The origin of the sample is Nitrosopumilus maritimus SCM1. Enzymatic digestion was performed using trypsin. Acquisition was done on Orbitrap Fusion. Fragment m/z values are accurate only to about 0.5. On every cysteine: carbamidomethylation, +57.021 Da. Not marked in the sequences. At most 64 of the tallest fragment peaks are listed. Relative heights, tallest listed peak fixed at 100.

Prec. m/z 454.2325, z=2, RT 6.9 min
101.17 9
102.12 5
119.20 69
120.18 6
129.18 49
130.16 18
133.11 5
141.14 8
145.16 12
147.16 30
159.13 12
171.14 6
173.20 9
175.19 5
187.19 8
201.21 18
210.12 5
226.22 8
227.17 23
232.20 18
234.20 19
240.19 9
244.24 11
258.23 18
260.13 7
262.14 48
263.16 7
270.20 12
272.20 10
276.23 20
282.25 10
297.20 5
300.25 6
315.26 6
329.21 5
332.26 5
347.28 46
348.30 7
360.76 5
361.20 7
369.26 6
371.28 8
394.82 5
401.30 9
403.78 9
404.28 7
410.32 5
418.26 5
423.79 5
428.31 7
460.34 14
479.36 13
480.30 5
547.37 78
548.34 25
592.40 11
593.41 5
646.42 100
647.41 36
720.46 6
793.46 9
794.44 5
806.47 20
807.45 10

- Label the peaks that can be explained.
  y1 147.16 | y2 276.23 | y3 347.28 | y4 460.34 | y5 547.37 | y6 646.42 | y7 806.47 | y7^2 403.78 | b2 262.14 | b3 361.20 | y1-H2O 129.18 | y2-H2O 258.23 | y3-H2O 329.21 | b2-H2O 244.24 | a2 234.20 | y5 M+1 548.34 | y6 M+1 647.41 | y7 M+1 807.45

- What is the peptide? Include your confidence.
  TCVSIAEK
P(correct): 99%

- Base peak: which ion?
  m/z 646.42 = y6; the last 6 residues (VSIAEK), charge 1+.

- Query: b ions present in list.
  b2 and b3.